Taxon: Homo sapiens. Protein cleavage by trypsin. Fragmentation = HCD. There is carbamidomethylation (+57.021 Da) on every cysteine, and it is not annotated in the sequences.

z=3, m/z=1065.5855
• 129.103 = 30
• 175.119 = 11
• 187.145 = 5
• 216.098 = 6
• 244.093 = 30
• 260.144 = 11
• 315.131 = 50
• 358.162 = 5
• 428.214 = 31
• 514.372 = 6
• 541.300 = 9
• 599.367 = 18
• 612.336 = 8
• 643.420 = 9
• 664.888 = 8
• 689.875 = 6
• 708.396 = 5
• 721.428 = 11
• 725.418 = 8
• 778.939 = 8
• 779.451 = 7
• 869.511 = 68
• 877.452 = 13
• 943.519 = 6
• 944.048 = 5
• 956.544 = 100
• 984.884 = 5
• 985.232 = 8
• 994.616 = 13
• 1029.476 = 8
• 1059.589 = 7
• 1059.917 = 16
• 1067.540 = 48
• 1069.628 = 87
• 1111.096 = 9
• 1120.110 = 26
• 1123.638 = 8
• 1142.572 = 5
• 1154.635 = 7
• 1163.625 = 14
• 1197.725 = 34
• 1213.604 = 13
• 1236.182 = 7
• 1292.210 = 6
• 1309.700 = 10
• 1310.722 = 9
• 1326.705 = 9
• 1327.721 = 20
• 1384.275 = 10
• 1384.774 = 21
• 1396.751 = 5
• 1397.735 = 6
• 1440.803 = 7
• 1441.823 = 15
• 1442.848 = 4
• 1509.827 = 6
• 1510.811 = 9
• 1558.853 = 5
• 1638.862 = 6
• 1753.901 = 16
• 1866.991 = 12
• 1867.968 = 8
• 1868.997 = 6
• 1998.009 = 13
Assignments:
ion	m/z
y8	956.544
y9	1069.628
y7	869.511
b3	315.131
y10	1197.725
b4	428.214
b2	244.093
b20^2	1120.110
y24^2 M+1	1384.774
y23^2	1327.721
y10^2	599.367
p-17^3	1059.917
b16	1753.901
b21^2	1163.625
b18	1998.009
b16^2	877.452
b9	994.616
b17	1866.991
int. MK	260.144
y12^2	721.428
y1	175.119
b12	1309.700
y24^2	1384.275
b20-18^2	1111.096
b5	541.300
b27^2	1510.811
y5	643.420
y13^2	778.939
y11^2	664.888
b7	725.418
b6	612.336
b10	1123.638
p-18^3	1059.589
b21-18^2	1154.635
y25^2	1440.803
y4	514.372
b15	1638.862
b13-18^2	689.875
a2	216.098
y22^2	1292.210
b14	1509.827
y16^2	943.519
b25^2	1397.735
y16-17	1868.997
int. LED	358.162
b13	1396.751
b7-17	708.396
Assignment: NEALIALLREGESLEDLMKLSPEELLLR - firm, 99%
Mods: none
Calculated mass: 3193.7268 Da
Error: +2.5 ppm
Bonds covered: 22 of 27
Residues whose order the peaks leave open: N1-E2, L8-R9, G11-E12, P22-E23